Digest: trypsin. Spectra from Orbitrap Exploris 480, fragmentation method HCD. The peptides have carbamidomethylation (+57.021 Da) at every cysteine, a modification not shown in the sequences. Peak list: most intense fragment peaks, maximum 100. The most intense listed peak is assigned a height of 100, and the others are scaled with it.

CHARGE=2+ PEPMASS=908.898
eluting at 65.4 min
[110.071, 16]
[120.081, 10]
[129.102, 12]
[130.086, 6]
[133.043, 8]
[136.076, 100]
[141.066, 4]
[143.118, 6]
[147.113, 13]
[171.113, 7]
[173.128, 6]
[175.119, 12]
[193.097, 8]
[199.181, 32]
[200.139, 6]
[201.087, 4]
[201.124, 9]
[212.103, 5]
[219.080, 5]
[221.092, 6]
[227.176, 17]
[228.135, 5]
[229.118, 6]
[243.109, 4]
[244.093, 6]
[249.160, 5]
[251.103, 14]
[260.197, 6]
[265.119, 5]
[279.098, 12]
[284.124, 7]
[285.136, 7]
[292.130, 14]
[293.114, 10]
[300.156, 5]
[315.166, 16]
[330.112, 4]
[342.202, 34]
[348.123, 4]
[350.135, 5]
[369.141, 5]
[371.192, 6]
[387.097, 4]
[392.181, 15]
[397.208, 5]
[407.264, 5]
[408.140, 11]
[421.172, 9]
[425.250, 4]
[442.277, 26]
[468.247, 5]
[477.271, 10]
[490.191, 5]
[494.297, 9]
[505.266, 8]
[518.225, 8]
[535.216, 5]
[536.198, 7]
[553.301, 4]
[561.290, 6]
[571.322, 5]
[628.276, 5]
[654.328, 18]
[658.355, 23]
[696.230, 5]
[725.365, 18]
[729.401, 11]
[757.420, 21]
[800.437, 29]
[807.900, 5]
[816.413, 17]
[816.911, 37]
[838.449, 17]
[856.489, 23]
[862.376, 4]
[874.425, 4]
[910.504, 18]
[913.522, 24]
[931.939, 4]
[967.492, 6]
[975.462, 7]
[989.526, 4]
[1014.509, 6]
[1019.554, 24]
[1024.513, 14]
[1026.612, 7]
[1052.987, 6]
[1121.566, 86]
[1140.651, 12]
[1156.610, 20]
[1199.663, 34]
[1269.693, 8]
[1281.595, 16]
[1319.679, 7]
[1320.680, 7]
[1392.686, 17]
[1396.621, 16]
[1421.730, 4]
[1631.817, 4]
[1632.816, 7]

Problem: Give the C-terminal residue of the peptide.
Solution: Lysine, K.

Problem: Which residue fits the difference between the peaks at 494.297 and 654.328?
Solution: Gap: 160.031 | Match: cysteine (C) with carbamidomethylation | Residue mass: 160.031

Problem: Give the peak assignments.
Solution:
imm Y	136.08
y10	1121.57
y6	725.37
y5	654.33
y7	838.45
y12	1396.62
y11	1281.60
b3	292.13
y9	1024.51
y1	147.11
y1-H2O	129.10
internal YED	408.14
imm F	120.08
y4-NH3	477.27
y4	494.30
b4	421.17
imm C(cam)	133.04
b5	536.20
internal PGE	284.12
internal GELA	371.19
y2	260.20
y1-NH3	130.09
y8	967.49
y10^2+	561.29
internal GEL	300.16
internal PGEL	397.21
internal GYE	350.14
internal PGELAC	628.28
b6	696.23
y3	407.26
internal PGELA	468.25

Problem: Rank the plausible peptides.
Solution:
* AGYEDCPGELACSFLK: 0.99

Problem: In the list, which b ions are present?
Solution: b3, b4, b5 and b6.

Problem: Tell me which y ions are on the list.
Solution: y1, y2, y3, y4, y5, y6, y7, y8, y9, y10, y11 and y12.

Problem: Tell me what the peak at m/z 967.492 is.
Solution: The peak at m/z 967.492 is y8: the last 8 residues (ELACSFLK), charge 1+.

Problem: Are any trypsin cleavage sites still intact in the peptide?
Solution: No missed sites.